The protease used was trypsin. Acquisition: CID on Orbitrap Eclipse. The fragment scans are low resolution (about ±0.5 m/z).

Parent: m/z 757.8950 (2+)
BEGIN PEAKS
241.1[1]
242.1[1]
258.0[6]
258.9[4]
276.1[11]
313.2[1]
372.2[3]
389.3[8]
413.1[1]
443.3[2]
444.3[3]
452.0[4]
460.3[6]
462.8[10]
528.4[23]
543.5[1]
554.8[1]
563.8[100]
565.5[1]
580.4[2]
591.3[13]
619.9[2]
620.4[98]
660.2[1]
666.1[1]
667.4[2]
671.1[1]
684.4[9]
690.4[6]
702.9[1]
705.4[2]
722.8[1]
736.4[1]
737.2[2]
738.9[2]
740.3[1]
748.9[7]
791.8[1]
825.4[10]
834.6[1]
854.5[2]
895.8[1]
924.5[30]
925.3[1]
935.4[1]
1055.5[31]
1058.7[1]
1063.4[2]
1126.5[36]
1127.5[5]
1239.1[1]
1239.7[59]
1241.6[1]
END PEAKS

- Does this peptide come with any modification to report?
  Yes, it bears a TMTpro tag on the N-terminus.

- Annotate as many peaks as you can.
  276.1 = y2 +QE, 389.3 = y3 +L, 460.3 = y4 +A, 591.3 = y5 +M, 690.4 = y6 +V, 1063.4 = y10, 452.0 = b1 +[+304.2071]-F, 825.4 = b5, 924.5 = b6 +V, 1055.5 = b7 +M, 1126.5 = b8 +A, 1239.7 = b9 +L, 258.0 = y2-H2O, 372.2 = y3-NH3, 748.9 = p-H2O 2+, 925.3 = b6 M+1, 1127.5 = b8 M+1

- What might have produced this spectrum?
  #1 [+304.2071]-FQSSAVMALQE 0.99

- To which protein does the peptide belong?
  Histone H3.1 (H3c1, P68433), residues 85 to 95; it is shared, with other genes numbering 5.

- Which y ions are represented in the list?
  y2, y3, y4, y5, y6 and y10.